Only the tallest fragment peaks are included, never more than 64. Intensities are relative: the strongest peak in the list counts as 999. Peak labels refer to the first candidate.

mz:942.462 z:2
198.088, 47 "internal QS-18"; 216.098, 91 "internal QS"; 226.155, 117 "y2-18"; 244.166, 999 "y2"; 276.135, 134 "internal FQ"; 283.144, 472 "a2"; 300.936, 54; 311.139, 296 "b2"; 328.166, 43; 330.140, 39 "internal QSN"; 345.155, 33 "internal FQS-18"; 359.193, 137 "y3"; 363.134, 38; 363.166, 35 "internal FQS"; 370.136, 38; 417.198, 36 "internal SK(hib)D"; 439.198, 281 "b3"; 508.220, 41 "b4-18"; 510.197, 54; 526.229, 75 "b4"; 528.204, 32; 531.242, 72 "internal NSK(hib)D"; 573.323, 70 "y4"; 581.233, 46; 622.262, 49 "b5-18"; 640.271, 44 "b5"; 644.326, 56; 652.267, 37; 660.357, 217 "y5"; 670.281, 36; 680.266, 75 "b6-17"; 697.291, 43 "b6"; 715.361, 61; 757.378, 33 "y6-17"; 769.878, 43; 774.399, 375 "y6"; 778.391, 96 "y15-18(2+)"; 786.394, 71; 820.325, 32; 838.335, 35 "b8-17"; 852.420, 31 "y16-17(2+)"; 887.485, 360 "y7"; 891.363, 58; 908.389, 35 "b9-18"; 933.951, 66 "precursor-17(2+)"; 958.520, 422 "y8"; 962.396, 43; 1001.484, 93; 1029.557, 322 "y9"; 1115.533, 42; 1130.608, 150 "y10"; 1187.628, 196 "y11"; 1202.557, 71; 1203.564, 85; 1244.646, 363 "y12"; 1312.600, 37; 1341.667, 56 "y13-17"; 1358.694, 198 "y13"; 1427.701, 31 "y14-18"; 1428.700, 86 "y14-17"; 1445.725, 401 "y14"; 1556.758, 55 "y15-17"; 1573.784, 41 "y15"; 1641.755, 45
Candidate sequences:
* YFQSNGGTAALNSK(hib)DPK: fairly confident, 90%
Mods: hydroxyisobutyrylation on K14
Calculated mass: 1882.9061 Da
Cleavages seen: 14 of 16
Measured neutral mass: 1882.909 Da
Order not fixed by the main ion series: Y1-F2, P16-K17

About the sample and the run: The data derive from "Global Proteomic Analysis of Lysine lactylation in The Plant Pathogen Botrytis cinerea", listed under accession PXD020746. Cleaved with trypsin. Fragmentation by HCD; spectra measured on Q Exactive HF.